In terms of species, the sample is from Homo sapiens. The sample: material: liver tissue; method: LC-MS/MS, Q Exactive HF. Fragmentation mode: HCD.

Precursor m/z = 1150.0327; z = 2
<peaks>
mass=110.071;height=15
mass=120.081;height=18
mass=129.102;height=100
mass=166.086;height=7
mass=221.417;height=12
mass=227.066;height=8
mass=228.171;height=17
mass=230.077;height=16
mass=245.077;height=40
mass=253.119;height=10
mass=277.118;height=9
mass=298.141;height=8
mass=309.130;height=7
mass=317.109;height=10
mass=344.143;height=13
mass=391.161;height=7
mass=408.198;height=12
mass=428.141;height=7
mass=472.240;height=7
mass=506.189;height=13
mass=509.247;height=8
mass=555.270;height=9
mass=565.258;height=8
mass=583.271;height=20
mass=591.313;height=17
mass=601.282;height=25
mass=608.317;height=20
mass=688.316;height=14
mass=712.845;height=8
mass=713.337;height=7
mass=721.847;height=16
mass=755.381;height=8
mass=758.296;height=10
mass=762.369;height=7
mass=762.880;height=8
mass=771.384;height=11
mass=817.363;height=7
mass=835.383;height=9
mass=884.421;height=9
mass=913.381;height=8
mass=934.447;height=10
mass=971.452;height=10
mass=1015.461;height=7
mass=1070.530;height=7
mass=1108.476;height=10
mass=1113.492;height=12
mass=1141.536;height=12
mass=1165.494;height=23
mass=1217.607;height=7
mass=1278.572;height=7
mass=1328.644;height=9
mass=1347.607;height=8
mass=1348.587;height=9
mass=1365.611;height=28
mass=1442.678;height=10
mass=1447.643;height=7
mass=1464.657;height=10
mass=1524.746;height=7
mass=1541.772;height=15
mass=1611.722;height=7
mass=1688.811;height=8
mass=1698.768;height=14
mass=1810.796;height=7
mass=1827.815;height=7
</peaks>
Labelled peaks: 166.086 [y(1)], 253.119 [y(2)], 758.296 [y(6)], 1108.476 [y(9)], 1165.494 [y(10)], 1278.572 [y(11)], 1365.611 [y(12)], 1464.657 [y(13)], 1611.722 [y(14)], 1698.768 [y(15)], 1827.815 [y(16)], 245.077 [b(2)], 344.143 [b(3)], 472.240 [b(4)], 601.282 [b(5)], 688.316 [b(6)], 835.383 [b(7)], 934.447 [b(8)], 1328.644 [b(12)], 1442.678 [b(13)], 721.847 [b(13)^2], 1541.772 [b(14)], 771.384 [b(14)^2], 1688.811 [b(15)], 1347.607 [y(12)-18], 1348.587 [y(12)-17], 1447.643 [y(13)-17], 1810.796 [y(16)-17], 227.066 [b(2)-18], 583.271 [b(5)-18], 817.363 [b(7)-18], 712.845 [b(13)-18^2], 713.337 [b(13)-17^2], 1524.746 [b(14)-17], 762.369 [b(14)-18^2], 762.880 [b(14)-17^2], 1015.461 [b(18)-17^2], 228.171 [int VK], 230.077 [int ND], 277.118 [int FE], 309.130 [int GHN], 317.109 [int NDS], 391.161 [int FEN], 408.198 [int GHNV], 506.189 [int FEND], 110.071 [imm H], 120.081 [imm F]
Call: EDVKESFVSLGHNVFENDSF
Estimated probability: 0.99
PTMs: none; Share of listed intensity explained: 68%; Backbone bonds with an ion: 16 of 19; Neutral mass: 2298.051 Da